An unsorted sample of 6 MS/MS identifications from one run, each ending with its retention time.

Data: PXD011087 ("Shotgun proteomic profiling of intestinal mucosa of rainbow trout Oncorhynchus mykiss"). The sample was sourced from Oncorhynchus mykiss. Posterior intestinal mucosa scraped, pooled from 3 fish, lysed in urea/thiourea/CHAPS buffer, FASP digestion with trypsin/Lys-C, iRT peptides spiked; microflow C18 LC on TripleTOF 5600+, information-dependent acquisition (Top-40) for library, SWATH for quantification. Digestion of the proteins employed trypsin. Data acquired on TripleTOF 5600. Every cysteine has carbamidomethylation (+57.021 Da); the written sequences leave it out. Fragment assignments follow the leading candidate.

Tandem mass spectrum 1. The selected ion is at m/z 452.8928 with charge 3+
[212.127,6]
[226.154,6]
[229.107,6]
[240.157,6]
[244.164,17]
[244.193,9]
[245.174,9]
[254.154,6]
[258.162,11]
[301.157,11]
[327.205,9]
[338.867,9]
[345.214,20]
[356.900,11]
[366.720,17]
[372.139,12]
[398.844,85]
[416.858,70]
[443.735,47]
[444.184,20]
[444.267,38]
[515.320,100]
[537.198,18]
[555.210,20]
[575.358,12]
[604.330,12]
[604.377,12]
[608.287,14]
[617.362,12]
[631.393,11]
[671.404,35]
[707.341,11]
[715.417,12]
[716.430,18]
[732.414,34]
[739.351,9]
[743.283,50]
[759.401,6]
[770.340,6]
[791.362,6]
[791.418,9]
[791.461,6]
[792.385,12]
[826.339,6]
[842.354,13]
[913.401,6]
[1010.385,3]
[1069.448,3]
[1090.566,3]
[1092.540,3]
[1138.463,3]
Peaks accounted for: 244.164 [y2 +PK], 345.214 [y3 +T], 515.320 [y5 +AV], 258.162 [y5^2+], 671.404 [y7 +GV], 555.210 [b5], 743.283 [b7 +MG], 372.139 [b7^2+], 842.354 [b8 +V], 913.401 [b9 +A], 226.154 [y2-H2O], 327.205 [y3-H2O], 537.198 [b5-H2O]
Candidate: DTHSNMGVAVTPK (confidence 0.99)
RT: 27.9 min

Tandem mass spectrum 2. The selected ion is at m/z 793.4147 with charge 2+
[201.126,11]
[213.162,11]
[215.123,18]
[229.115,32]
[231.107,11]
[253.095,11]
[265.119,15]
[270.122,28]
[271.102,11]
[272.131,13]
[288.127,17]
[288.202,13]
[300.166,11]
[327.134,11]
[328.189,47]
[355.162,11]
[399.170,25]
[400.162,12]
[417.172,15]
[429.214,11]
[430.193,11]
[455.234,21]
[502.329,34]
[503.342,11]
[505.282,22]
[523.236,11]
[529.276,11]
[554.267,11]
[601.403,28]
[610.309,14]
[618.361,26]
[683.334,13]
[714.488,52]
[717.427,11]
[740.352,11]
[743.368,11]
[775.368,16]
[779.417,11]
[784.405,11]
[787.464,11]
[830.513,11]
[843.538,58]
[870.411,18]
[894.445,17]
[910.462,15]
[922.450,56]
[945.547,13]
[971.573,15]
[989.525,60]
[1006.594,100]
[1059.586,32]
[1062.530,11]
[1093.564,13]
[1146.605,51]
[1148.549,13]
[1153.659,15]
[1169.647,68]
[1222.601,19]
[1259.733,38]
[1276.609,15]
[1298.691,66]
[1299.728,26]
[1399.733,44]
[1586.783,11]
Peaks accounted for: 288.202 [y2 +IR], 502.329 [y4 +TI], 601.403 [y5 +V], 714.488 [y6 +L], 843.538 [y7 +E], 1006.594 [y8 +Y], 1169.647 [y9 +Y], 1298.691 [y10 +E], 1399.733 [y11 +T], 288.127 [b2 +WT], 417.172 [b3 +E], 270.122 [b2-H2O], 399.170 [b3-H2O], 784.405 [precursor-H2O^2+]
Candidate: WTEYYELVTIIR (confidence 0.99)
Looks chimeric with: LDVLSNDLVINMIK (2+), giving 505.282 [y4], 618.361 [y5], 717.427 [y6], 830.513 [y7], 1059.586 [y9], 1146.605 [y10]
RT: 74.1 min

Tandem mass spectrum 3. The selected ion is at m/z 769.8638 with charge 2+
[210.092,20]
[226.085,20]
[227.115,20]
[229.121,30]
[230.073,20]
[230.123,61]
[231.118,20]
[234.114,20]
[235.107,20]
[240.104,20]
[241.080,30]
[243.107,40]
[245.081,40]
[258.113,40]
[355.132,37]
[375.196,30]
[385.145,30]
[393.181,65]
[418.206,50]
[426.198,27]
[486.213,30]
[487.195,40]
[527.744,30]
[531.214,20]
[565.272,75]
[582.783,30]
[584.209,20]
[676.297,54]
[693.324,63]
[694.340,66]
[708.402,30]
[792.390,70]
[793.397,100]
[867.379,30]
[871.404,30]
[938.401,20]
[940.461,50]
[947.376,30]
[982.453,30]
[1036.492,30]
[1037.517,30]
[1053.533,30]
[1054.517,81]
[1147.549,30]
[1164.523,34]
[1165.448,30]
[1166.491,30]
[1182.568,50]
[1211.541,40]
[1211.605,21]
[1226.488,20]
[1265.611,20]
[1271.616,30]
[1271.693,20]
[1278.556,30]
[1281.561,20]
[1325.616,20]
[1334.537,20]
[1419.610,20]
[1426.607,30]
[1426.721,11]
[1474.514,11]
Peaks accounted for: 418.206 [y3 +QDR], 565.272 [y4 +F], 693.324 [y5 +Q], 792.390 [y6 +V], 229.121 [b2 +ID], 486.213 [b4 +EQ], 676.297 [y5-NH3], 1036.492 [y8-NH3], 1164.523 [y9-NH3], 582.783 [y9-NH3^2+]
Candidate: IDEQNFVQFQDR (confidence 0.99)
RT: 51.9 min

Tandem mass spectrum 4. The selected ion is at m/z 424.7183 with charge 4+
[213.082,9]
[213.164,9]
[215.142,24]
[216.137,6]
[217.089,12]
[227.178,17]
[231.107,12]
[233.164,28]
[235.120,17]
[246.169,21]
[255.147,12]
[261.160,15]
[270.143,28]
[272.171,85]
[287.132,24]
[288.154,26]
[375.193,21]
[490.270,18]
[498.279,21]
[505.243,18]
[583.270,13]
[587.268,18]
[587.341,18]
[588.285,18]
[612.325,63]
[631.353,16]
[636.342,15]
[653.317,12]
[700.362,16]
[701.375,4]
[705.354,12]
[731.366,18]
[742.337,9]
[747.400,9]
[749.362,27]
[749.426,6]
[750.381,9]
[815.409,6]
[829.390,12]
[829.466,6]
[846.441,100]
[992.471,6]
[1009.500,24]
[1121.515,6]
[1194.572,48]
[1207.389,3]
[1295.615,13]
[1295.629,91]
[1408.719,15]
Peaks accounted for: 498.279 [y4], 612.325 [y5 +N], 375.193 [y6^2+ +H], 846.441 [y7 +P], 1009.500 [y8 +Y], 505.243 [y8^2+], 1194.572 [y10 +GQ], 1295.629 [y11 +T], 1408.719 [y12 +L], 288.154 [b3 +SSI], 731.366 [y6-H2O], 829.390 [y7-NH3], 992.471 [y8-NH3], 270.143 [b3-H2O], 227.178 [internal IL], 235.120 [internal PH]
Candidate: SSILTGQYPHNHSVR (confidence 0.99)
RT: 31.6 min

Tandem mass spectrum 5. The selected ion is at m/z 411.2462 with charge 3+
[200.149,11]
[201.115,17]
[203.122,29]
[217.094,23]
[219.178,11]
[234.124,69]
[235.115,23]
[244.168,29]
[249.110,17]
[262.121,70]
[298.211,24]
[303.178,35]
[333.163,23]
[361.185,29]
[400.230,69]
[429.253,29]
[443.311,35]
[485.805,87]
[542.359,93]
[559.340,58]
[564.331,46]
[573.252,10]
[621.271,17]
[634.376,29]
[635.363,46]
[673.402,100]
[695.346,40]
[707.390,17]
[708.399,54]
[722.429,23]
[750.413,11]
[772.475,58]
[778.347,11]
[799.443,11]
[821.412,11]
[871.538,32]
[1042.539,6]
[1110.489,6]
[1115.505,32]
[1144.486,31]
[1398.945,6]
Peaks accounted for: 244.168 [y2 +PK], 542.359 [y5 +VAK], 673.402 [y6 +M], 772.475 [y7 +V], 871.538 [y8 +V], 485.805 [y9^2+ +V], 559.340 [y10^2+ +F], 262.121 [b2 +NF], 361.185 [b3 +V], 234.124 [a2], 298.211 [internal VVV], 429.253 [internal VVVM]
Candidate: NFVVVMVAKPK (confidence 0.99)
RT: 48.8 min

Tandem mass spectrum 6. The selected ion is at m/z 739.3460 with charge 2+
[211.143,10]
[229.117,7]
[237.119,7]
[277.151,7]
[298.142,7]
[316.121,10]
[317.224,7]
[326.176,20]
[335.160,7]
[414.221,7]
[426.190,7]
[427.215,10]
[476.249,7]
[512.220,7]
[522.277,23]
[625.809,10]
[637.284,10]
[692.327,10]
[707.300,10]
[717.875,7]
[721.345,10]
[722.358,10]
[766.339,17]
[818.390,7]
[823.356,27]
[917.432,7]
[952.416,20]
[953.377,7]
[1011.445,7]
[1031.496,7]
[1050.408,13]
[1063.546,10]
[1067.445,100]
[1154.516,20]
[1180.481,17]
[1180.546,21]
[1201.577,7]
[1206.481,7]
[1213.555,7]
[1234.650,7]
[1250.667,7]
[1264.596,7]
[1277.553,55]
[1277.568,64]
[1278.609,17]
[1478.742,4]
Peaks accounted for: 522.277 [y4], 637.284 [y5 +D], 766.339 [y6 +E], 823.356 [y7 +G], 952.416 [y8 +E], 1067.445 [y9 +D], 1277.568 [y11 +PL], 1050.408 [y9-NH3], 211.143 [internal IP], 229.117 [internal LD]
Candidate: SIPLDEGEDEAFR (confidence 0.99)
RT: 51.0 min